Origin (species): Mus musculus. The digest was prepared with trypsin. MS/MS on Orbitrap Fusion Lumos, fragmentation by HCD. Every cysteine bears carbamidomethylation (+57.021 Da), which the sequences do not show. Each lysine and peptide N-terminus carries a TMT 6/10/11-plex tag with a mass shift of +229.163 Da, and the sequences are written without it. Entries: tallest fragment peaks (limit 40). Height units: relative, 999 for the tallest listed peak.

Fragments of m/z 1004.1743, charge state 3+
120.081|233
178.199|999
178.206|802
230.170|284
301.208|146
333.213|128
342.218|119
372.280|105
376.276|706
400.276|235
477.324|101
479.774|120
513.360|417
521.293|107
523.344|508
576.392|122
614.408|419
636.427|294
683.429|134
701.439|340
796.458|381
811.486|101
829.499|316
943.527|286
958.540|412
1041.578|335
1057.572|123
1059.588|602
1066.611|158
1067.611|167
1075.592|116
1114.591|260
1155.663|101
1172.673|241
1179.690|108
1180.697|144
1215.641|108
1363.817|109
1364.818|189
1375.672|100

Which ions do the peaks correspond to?
y1 +K (376.28), y2 +F (523.34), y3 +L (636.43), y4 +C (796.46), y5 +F (943.53), y6 +N (1057.57), y7 +G (1114.59), y8 +T (1215.64), y9 +C (1375.67), b1 +A (301.21), b2 +V (400.28), b3 +L (513.36), b4 +T (614.41), b5 +S (701.44), b6 +Q (829.50), b7 +E (958.54), b8 +T (1059.59), b9 +L (1172.67), b5-H2O (683.43), b6-H2O (811.49), b8-H2O (1041.58), a2 (372.28), imm F (120.08), intact tag (230.17)

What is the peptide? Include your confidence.
* AVLTSQETLFGGSDCTGNFCLFK, 99%

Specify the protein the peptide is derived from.
Serotransferrin (Tf, Q921I1), residues 619 to 641.

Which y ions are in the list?
y1, y2, y3, y4, y5, y6, y7, y8 and y9.

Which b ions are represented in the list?
b1, b2, b3, b4, b5, b6, b7, b8 and b9.

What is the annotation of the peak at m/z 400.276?
m/z 400.276 is labelled b2, which refers to the first 2 residues (AV), charge 1+.